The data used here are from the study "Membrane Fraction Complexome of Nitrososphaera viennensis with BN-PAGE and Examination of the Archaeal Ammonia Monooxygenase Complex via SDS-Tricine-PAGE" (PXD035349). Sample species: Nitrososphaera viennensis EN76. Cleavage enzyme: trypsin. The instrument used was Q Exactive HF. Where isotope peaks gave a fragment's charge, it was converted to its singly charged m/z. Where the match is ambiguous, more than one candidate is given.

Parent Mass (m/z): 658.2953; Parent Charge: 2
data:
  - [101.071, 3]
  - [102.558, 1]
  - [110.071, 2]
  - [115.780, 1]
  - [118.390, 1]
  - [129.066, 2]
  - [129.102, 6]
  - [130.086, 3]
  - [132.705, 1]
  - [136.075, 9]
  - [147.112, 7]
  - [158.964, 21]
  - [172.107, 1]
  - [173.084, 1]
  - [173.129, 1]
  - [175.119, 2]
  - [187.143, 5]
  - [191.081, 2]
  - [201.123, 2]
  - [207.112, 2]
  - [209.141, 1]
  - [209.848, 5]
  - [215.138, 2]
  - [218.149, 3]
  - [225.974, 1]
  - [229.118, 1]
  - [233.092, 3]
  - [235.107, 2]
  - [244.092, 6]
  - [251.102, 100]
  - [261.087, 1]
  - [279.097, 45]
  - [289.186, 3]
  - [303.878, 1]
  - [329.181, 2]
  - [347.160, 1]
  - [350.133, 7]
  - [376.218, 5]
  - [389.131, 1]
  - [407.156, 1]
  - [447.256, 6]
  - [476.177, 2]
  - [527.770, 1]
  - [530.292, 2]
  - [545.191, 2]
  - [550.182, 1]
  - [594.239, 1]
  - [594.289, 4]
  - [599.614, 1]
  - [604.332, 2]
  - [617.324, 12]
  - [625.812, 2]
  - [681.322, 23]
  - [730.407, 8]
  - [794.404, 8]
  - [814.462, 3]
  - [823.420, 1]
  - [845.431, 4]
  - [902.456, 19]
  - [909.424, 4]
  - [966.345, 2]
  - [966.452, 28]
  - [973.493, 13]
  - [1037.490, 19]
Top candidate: DYAGDLSM[Oxidation]ASAAK (confident)
Chemical formula: C54H86N14O22S
Error: -0.1 ppm
Share of listed intensity explained: 82%
Backbone bonds with an ion: 11 of 12
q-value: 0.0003
Organism: Nitrososphaera viennensis
Measured neutral mass: 1314.576 Da
Order not shown by the fragments: D1-Y2
Peak annotations: 147.112 y1, 218.149 y2, 289.186 y3, 376.218 y4, 447.256 y5, 594.289 y6, 681.322 y7, 794.404 y8, 909.424 y9, 966.452 y10, 1037.490 y11, 279.097 b2, 350.133 b3, 407.156 b4, 129.102 y1-H2O, 130.086 y1-NH3, 201.123 y2-NH3, 530.292 y6-CH4SO, 617.324 y7-CH4SO, 730.407 y8-CH4SO, 845.431 y9-CH4SO, 902.456 y10-CH4SO, 973.493 y11-CH4SO, 261.087 b2-H2O, 251.102 a2, 101.071 int(AG-CO), 129.066 int(AG), 207.112 int(YA-CO), 229.118 int(DL), 235.107 int(YA), 244.092 int(AGD), 136.075 imm(Y)